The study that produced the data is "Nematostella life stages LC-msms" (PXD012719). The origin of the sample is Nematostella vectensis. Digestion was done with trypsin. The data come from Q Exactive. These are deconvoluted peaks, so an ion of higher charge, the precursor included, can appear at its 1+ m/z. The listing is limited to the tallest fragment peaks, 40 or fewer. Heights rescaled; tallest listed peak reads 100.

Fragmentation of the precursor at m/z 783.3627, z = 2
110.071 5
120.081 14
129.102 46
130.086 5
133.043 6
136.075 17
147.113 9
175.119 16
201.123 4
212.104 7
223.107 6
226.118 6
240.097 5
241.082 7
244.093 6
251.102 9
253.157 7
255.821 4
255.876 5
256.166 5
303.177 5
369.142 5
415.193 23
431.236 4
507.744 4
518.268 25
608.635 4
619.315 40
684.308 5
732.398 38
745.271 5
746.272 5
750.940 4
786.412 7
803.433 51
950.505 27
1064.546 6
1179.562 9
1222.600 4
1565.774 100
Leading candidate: EEQDNFALTSQQR [99%]
Modifications: none
Monoisotopic mass: 1564.7118 Da
Mass error: -0.6 ppm
Explained intensity: 46%
Backbone bonds with an ion: 9 of 12
Measured neutral mass: 1564.711 Da
Peak labels: immonium F 120.081, y1 175.119, b2-H2O 241.082, internal QD 244.093, y2 303.177, b3-H2O 369.142, y3 431.236, y4 518.268, y5 619.315, y6 732.398, b6-H2O 745.271, y7-NH3 786.412, y7 803.433, y8 950.505, y9 1064.546